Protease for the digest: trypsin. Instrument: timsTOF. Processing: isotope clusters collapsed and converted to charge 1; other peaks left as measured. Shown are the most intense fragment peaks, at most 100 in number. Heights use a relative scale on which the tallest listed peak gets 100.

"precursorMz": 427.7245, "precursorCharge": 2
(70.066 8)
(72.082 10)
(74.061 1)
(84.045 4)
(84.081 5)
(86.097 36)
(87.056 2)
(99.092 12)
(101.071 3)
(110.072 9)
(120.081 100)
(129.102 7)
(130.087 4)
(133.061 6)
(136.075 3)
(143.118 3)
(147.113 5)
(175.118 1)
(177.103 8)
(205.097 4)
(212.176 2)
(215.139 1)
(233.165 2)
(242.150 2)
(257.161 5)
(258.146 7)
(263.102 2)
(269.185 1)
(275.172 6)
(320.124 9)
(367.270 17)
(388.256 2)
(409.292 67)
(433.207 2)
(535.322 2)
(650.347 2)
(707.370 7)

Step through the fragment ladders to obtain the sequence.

For precursor m/z 427.7245 and charge 2+: neutral mass 853.434 Da.

The y series goes from the C-terminus, and its starting value is water plus a proton (19.018):
y1 147.113: +128.095 = K
y2 275.172: +128.059 = Q
y3 388.256: +113.084 = L/I
y4 535.322: +147.066 = F
y5 650.347: +115.025 = D
y6 707.370: +57.023 = G
Subtract the last y ion from the whole peptide (MH+): 147.07 = F

From a start of one proton (1.007), the b ions read from the N-terminal end:
b2 205.097: +204.090 = a gap, perhaps F + G
b3 320.124: +115.027 = D

Peptide matched to the spectrum: FGDFIQK, computed mass 853.433 Da. The mass differences alone cannot distinguish L from I.

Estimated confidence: confident
Peak assignments: imm Q-NH3 = 84.045 | imm K-NH3 = 84.081 | imm L/I = 86.097 | imm Q = 101.071 | imm F = 120.081 | y1-H2O = 129.102 | y1-NH3 = 130.087 | y1 = 147.113 | a2 = 177.103 | b2 = 205.097 | internal IQ = 242.150 | y2-H2O = 257.161 | y2-NH3 = 258.146 | internal DF = 263.102 | y2 = 275.172 | b3 = 320.124 | y3 = 388.256 | internal GDFI = 433.207 | y4 = 535.322 | y5 = 650.347 | y6 = 707.370